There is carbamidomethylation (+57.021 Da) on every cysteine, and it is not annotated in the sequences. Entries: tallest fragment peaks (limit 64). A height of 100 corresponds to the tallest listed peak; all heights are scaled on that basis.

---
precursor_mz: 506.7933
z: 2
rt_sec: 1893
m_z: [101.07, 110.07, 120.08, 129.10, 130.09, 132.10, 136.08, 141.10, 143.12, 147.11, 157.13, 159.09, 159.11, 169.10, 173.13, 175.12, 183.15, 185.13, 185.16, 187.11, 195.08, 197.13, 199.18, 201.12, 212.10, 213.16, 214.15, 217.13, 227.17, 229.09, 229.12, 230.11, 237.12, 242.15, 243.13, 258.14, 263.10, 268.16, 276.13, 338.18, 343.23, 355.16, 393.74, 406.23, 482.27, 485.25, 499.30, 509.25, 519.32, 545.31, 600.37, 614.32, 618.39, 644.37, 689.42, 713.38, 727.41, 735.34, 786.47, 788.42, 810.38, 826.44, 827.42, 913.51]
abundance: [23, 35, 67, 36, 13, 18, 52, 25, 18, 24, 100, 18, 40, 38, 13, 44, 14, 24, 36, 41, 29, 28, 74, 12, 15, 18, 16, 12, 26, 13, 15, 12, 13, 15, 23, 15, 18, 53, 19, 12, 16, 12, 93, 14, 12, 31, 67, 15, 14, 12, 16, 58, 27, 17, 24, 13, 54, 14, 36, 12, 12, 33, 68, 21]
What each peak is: 230.11: y2 | 499.30: y4 | 614.32: y5 | 727.41: y6 | 913.51: y8 | 187.11: b2 | 212.10: y2-H2O | 482.27: y4-NH3 | 169.10: b2-H2O | 268.16: b3-H2O | 159.11: a2
Possible sequences:
#1 VSVLDIRPN [almost certain]
Mods: none
Chemical formula: C44H77N13O14
Matched intensity: 23%
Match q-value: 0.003
Neutral mass: 1011.572 Da
Specificity: one end was not made by the enzyme
Order not fixed by the main ion series: I6-R7, P8-N9

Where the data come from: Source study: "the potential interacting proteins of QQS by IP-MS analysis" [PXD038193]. The specimen is from Arabidopsis thaliana. Recorded for this sample: material: anthers; time: flower stage 12-15; genotype: QQS overexpression (35S:QQS-Flag); extract: anti-FLAG immunoprecipitation. Protease used: trypsin. Fragmentation: HCD; instrument: LTQ.